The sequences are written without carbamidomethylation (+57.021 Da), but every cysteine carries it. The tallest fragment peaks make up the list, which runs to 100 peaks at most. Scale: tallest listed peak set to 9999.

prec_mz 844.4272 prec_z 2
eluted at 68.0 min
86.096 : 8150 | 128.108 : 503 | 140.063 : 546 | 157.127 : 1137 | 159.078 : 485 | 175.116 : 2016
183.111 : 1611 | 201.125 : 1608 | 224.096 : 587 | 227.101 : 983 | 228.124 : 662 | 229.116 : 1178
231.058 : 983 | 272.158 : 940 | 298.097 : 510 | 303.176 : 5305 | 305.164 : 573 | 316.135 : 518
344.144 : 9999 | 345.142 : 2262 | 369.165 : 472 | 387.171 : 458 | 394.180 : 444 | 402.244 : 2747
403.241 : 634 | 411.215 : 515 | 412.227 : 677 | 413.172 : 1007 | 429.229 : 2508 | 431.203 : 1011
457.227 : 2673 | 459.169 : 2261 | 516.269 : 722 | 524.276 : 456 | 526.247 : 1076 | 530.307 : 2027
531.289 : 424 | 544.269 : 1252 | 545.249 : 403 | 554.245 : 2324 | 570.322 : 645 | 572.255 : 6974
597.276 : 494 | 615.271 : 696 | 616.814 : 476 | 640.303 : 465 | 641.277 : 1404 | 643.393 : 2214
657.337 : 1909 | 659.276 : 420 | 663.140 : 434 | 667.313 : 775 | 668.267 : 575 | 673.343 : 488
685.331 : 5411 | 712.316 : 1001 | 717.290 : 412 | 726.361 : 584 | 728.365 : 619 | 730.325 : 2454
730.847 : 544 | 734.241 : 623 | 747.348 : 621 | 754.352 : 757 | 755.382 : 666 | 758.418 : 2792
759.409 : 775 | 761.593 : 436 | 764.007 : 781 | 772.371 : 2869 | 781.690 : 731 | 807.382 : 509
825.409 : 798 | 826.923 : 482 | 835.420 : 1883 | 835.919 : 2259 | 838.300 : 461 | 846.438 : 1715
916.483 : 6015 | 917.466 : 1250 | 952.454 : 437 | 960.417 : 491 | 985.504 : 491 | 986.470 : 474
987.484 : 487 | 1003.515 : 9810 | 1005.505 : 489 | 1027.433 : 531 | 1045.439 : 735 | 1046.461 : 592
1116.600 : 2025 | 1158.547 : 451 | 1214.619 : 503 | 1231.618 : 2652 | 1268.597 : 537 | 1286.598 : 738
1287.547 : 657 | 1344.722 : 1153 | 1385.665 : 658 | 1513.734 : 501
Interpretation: LDDLDLSASDLQVQR (confidence 99%)
Modifications: none
Molecular formula: C70H118N20O28
Calculated mass: 1686.8424 Da
Precursor error: -1.5 ppm
Matched intensity: 65%
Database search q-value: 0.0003
Identified fragments:
175.12: y1
303.18: y2
402.24: y3
530.31: y4
643.39: y5
758.42: y6
916.48: y8
1003.52: y9
1116.60: y10
1231.62: y11
1344.72: y12
229.12: b2
344.14: b3
457.23: b4
572.26: b5
685.33: b6
772.37: b7
1158.55: b11
1286.60: b12
1385.67: b13
1513.73: b14
985.50: y9-H2O
1214.62: y11-NH3
554.25: b5-H2O
754.35: b7-H2O
825.41: b8-H2O
1268.60: b12-H2O
201.13: a2
835.42: precursor-H2O^2
835.92: precursor-NH3^2
231.06: int DD
272.16: int LSA
459.17: int DDLD
86.10: imm. L/I

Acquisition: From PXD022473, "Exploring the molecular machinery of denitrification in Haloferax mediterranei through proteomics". The sample was sourced from Haloferax mediterranei ATCC 33500. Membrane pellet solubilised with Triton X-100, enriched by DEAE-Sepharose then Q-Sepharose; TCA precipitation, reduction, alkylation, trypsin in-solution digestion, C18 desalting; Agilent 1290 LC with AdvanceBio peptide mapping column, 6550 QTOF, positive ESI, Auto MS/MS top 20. Sample conditions: strain: R-4 (ATCC 33500); material: membrane fraction (detergent micelles); genotype: wild type; treatment: anaerobic with 50 mM nitrate (denitrifying); time: 6 days anaerobic incubation; medium: 20% salt water with 0.5% yeast extract; extract: Triton X-100 solubilised membrane proteins; method: reversed-phase peptide LC, positive ESI QTOF, Auto MS/MS. The peptides result from digestion with trypsin. Fragmentation was done with CID.